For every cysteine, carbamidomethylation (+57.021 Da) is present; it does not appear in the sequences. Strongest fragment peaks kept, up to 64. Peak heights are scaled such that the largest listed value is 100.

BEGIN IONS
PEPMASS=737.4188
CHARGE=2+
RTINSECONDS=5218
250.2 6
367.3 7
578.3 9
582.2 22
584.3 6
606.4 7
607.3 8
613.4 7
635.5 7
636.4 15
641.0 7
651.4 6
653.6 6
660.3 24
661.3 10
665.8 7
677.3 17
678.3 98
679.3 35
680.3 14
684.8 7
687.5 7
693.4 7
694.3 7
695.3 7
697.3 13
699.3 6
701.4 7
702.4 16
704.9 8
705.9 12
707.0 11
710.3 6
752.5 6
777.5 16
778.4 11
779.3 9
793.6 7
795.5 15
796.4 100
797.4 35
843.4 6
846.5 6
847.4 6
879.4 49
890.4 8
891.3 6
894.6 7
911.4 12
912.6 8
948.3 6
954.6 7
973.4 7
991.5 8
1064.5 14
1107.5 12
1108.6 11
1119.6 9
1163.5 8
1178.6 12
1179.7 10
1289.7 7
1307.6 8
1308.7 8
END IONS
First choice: R[+10.0083]EAPVDVLTQIGR[+10.0083]
Est. probability: 99%
Also possible: none close
Mods: a heavy SILAC label on R1 and a heavy SILAC label on R13
Error: +1.1 ppm
Matched intensity: 52%
Cleavages seen: 9 of 12
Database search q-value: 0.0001
Protein: Voltage-gated monoatomic cation channel TMEM109 (TMEM109, Q9BVC6)
Location: 47-59
Fragment assignments:
m/z 796.4: y7
m/z 678.3: b6
m/z 797.4: y7+i
m/z 679.3: b6+i
m/z 660.3: b6-H2O
m/z 777.5: b7
m/z 697.3: y6
m/z 1107.5: y10
m/z 1178.6: y11
m/z 911.4: y8
m/z 1108.6: y10+i
m/z 1179.7: y11+i
m/z 1119.6: b10
m/z 890.4: b8
m/z 991.5: b9
m/z 1307.6: y12
m/z 912.6: y8+i
m/z 1308.7: y12+i
m/z 973.4: b9-H2O
m/z 584.3: y5
m/z 891.3: b8+i

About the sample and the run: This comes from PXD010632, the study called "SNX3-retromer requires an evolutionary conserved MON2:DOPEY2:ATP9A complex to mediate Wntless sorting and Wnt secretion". Derived from Homo sapiens. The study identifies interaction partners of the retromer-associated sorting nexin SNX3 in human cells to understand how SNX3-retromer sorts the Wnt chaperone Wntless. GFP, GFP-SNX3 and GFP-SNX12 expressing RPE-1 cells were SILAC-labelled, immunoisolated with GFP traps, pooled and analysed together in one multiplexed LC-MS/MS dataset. Recorded for this sample: strain: RPE-1; material: cell lysate; extract: GFP nanotrap immunoprecipitation; silac channels: GFP (light), GFP-SNX3 (medium), GFP-SNX12 (heavy). The protease used was trypsin. Acquisition: CID on LTQ Orbitrap Velos. Expect fragment mass errors of up to 0.5 m/z.